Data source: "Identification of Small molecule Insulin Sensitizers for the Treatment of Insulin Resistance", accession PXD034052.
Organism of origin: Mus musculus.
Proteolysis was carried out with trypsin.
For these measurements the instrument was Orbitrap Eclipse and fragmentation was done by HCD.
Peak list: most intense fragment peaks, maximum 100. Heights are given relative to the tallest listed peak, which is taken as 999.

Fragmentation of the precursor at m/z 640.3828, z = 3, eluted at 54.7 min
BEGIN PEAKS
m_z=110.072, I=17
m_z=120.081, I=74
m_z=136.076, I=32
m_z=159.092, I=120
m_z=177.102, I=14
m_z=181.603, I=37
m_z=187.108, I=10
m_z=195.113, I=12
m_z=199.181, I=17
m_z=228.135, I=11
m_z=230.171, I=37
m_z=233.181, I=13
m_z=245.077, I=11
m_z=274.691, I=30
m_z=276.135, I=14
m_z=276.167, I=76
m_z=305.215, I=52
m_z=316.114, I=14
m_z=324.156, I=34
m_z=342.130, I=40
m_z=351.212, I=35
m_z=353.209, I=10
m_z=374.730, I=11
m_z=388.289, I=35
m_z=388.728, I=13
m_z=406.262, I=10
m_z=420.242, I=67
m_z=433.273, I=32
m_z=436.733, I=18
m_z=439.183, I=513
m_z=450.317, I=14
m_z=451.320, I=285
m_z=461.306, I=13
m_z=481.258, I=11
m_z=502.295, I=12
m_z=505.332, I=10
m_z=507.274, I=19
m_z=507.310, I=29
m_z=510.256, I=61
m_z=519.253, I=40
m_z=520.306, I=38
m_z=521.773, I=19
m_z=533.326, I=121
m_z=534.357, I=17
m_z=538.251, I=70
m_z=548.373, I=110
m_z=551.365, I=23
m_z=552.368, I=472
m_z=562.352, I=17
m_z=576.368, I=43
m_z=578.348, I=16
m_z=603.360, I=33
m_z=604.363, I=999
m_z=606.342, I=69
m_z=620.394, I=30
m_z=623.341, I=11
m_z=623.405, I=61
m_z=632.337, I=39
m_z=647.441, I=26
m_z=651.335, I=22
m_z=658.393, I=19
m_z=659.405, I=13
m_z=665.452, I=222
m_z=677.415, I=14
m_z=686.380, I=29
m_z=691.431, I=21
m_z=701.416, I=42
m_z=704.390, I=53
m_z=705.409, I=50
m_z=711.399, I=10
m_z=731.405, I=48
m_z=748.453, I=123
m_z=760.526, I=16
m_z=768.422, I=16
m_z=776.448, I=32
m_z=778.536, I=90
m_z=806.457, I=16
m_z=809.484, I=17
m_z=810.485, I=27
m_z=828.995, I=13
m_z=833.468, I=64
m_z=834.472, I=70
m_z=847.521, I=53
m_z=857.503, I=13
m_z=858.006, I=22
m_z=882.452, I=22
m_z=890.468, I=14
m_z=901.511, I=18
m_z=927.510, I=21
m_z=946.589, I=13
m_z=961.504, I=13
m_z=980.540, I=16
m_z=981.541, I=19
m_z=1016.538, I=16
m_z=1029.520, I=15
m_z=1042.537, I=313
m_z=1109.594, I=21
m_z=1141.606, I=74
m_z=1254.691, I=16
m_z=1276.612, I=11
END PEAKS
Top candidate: (tmtpro)-DLAPPEDVLLTK(tmtpro)
Conf.: almost certain
Other candidates: none
Calculated mass: 1918.1272 Da; Mass error: -0.3 ppm; Matched intensity: 62%; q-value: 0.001; Observed mass: 1918.127 Da; Cleavage: one end was not made by the enzyme; Order not fixed by the main ion series: P5-E6
Peak identities: int PP at 195.113 | int ED at 245.077 | intact tag at 305.215 | int PPE at 324.156 | int PED at 342.130 | b1 at 420.242 | int PPED at 439.183 | y1 at 451.320 | a2 at 505.332 | b2 at 533.326 | y2-H2O at 534.357 | int PPEDV at 538.251 | y2 at 552.368 | a3 at 576.368 | b3 at 604.363 | y3-H2O at 647.441 | int PPEDVL at 651.335 | y9²⁺ at 658.393 | y3 at 665.452 | b4 at 701.416 | y4-H2O at 760.526 | y4 at 778.536 | b6 at 927.510 | b7 at 1042.537 | b8 at 1141.606 | b9 at 1254.691